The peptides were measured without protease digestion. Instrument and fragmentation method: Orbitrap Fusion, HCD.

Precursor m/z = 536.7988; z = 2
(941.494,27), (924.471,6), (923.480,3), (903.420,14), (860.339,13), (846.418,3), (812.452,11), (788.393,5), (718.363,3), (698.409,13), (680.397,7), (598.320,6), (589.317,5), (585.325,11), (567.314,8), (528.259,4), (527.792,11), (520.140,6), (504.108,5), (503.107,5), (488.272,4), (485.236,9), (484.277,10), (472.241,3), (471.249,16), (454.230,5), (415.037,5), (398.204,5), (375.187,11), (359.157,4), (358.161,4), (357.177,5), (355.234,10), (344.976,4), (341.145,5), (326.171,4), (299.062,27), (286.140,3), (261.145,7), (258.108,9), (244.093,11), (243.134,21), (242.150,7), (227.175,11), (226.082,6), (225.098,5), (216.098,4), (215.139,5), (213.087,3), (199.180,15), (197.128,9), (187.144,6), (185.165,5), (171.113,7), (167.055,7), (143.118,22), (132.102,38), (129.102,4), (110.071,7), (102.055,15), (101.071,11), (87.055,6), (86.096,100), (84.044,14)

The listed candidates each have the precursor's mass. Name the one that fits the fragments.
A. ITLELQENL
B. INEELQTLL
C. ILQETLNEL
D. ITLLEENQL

C, that is, ILQETLNEL. Matched b and y ions: 5 for A, 3 for B, 14 for C and 3 for D.

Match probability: 99%
Peaks accounted for:
86.096  immonium L/I
132.102  y(1)
941.494  b(8)
243.134  y(2)-18
471.249  y(4)-17
199.180  a(2)
102.055  immonium E
84.044  immonium E-18
698.409  b(6)
244.093  internal NE
812.452  b(7)
375.187  y(3)
227.175  b(2)
585.325  b(5)
527.792  precursor-18^2+
101.071  immonium Q
355.234  b(3)
484.277  b(4)
197.128  internal TL-18
258.108  internal QE
567.314  b(5)-18
680.397  b(6)-18
242.150  internal LQ
261.145  y(2)
87.055  immonium N
187.144  internal TL-28
226.082  internal NE-18
924.471  b(8)-17
341.145  internal QET-18
357.177  y(3)-18
589.317  y(5)
215.139  internal TL
488.272  y(4)
359.157  internal QET
216.098  internal NE-28
358.161  y(3)-17
472.241  internal LQET
718.363  y(6)
846.418  y(7)
923.480  b(8)-18